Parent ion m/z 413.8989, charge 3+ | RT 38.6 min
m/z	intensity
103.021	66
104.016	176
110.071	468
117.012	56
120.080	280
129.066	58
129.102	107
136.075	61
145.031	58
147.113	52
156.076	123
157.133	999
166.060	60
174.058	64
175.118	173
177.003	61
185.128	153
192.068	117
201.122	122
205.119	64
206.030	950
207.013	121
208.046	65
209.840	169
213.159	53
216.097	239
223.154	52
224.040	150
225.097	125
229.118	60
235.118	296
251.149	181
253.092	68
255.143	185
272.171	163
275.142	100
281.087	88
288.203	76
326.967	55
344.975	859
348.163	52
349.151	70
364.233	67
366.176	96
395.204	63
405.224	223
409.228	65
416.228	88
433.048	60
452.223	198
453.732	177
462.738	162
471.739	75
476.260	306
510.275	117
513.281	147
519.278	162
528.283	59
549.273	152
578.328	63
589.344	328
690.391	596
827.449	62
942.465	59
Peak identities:
175.118,y1 +R
395.204,y3 +YG
452.223,y4 +G
549.273,y5 +P
275.142,y5++
251.149,b2 +LH
364.233,b3 +L
578.328,b5 +VD
223.154,a2
110.071,Imm-H
136.075,Imm-Y
Proposed sequence: LHLVDLPGYGR
Conf.: 90%
Mods: none | Molecular formula: C57H90N16O15 | Monoisotopic mass: 1238.6772 Da | Explained intensity: 15% | Bonds covered: 7 of 10 | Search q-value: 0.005 | Neutral mass: 1238.675 Da | Order taken from the database: L1-H2, V4-D5, Y9-G10
Another precursor seems to contribute: AILNHTLGFPR/3 at m/z 413.57, with b2 185.128, y2 272.171, y4 476.260, y5 589.344, y6 690.391, y7 827.449

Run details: Protease: trypsin. Acquisition was done on Q Exactive HF.